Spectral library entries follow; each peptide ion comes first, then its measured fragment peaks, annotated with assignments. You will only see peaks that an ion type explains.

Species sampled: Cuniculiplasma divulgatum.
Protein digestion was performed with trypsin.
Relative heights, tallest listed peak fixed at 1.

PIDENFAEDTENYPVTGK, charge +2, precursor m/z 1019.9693
136.073 0.07 [Imm-Y]; 183.146 0.13 [a2+]; 204.131 0.15 [y2+]; 305.179 0.27 [y3+]; 326.169 0.10 [b3+]; 455.211 0.13 [b4+];
501.301 1.00 [y5+]; 569.255 0.34 [b5+]; 664.365 0.20 [y6+]; 699.292 0.10 [b6-NH3+]; 716.325 0.32 [b6+]; 778.408 0.36 [y7+];
787.363 0.28 [b7+]; 907.453 0.19 [y8+]; 916.407 0.10 [b8+]; 1010.965 0.05 [p-H2O++]; 1031.437 0.15 [b9+]; 1114.466 0.07 [b10-H2O+];
1123.532 0.16 [y10+]; 1132.475 0.13 [b10+]; 1234.554 0.05 [y11-H2O+]; 1243.506 0.10 [b11-H2O+]; 1252.573 0.20 [y11+]; 1323.612 0.20 [y12+];
1375.571 0.09 [b12+]; 1470.679 0.10 [y13+]; 1521.611 0.05 [b13-NH3+]; 1538.629 0.19 [b13+]; 1584.723 0.06 [y14+]; 1835.806 0.08 [b16+]
P(correct): 99%

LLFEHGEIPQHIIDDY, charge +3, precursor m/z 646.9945
136.073 0.57 [Imm-Y]; 182.078 0.72 [y1+]; 199.177 0.49 [a2+]; 227.173 0.20 [b2+]; 297.106 0.30 [y2+]; 363.176 0.14 [int. PQH];
412.133 0.14 [y3+]; 413.707 0.08 [b7++]; 479.265 0.11 [int. HIID]; 651.343 0.15 [b11++]; 697.368 0.08 [b6+]; 704.375 0.11 [int. PQHIID];
707.879 0.35 [b12++]; 826.413 0.98 [b7+]; 847.893 0.11 [y14-H2O++]; 939.495 1.00 [b8+]; 1000.481 0.68 [y8+]; 1164.612 0.51 [b10+];
1273.668 0.16 [a11+]; 1301.664 0.64 [b11+]; 1527.835 0.56 [b13+]; 1642.862 0.80 [b14+]
P(correct): 99%